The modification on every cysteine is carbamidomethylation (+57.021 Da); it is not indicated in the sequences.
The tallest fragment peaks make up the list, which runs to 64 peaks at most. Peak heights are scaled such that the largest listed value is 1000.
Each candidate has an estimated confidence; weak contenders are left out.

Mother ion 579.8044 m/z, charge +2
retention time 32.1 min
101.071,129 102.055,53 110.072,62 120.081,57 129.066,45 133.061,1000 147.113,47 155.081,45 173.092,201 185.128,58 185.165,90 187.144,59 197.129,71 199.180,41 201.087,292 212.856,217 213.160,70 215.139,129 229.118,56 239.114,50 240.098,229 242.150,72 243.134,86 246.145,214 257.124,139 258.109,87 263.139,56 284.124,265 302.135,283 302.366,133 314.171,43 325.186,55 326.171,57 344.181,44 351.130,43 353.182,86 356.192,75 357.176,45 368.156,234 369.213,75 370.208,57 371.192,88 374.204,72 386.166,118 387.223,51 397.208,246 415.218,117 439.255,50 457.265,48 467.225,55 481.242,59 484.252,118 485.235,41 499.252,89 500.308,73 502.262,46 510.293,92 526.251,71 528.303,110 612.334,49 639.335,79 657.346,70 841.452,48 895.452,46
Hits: {"AETLLEQQLN": 0.99}
Modifications: none
Formula: C49H83N13O19
Monoisotopic mass: 1157.5928 Da
Bond coverage: 8 of 9
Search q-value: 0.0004
Precursor neutral mass: 1157.594 Da
Specificity: one end was not made by the enzyme
Residues the ladder does not order: A1-E2
Labelled peaks:
101.071: Imm-Q
102.055: Imm-E
133.061: y1+
173.092: a2+
187.144: TL-CO internal
197.129: TL-H2O internal
201.087: b2+
215.139: TL internal
229.118: y2-NH3+
240.098: EQ-H2O internal
242.150: QL internal
243.134: LE internal
246.145: y2+
257.124: QQ internal
258.109: EQ internal
284.124: b3-H2O+
302.135: b3+
326.171: ETL-H2O internal
344.181: ETL internal
353.182: LEQ-H2O internal
356.192: y3-H2O+
357.176: y3-NH3+
368.156: EQQ-H2O internal
370.208: QQL internal
371.192: LEQ internal
374.204: y3+
386.166: EQQ internal
387.223: a4+
397.208: b4-H2O+
415.218: b4+
457.265: ETLL internal
484.252: y4-H2O+
485.235: y4-NH3+
499.252: LEQQ internal
500.308: a5+
502.262: y4+
510.293: b5-H2O+
528.303: b5+
639.335: b6-H2O+
657.346: b6+
895.452: b8-H2O+

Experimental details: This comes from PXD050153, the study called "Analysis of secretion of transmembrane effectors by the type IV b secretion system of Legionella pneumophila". Sample organism: Legionella pneumophila. The peptides result from digestion with trypsin. The spectra come from Q Exactive, and fragmentation was by HCD.